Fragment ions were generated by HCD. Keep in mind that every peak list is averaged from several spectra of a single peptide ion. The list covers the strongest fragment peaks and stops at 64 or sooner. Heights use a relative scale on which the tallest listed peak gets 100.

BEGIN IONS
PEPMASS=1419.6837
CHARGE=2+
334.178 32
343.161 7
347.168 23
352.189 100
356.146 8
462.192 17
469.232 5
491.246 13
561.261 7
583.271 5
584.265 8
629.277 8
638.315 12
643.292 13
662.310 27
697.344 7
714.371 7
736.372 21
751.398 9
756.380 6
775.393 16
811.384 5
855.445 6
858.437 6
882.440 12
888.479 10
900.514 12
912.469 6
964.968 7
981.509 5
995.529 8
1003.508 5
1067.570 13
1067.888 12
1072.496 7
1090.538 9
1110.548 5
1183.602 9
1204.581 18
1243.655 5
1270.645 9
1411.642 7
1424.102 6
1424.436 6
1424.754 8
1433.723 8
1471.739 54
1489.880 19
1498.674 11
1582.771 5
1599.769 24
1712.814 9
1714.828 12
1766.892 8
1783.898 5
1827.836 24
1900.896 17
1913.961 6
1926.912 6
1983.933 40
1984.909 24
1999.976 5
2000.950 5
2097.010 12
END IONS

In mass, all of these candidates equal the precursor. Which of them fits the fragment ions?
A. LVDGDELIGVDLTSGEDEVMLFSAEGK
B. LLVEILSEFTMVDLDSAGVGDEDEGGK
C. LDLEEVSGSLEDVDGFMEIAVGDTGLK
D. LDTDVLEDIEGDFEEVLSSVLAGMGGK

LVDGDELIGVDLTSGEDEVMLFSAEGK (A).

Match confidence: 99%
Peak assignments: 491.246 y5, 629.277 b6, 638.315 y6, 751.398 y7, 855.445 b8, 882.440 y8, 912.469 b9, 981.509 y9, 1110.548 y10, 1411.642 y13, 1498.674 y14, 1712.814 y16, 1827.836 y17, 1926.912 y18, 1983.933 y19, 1984.909 y19 iso1, 2097.010 y20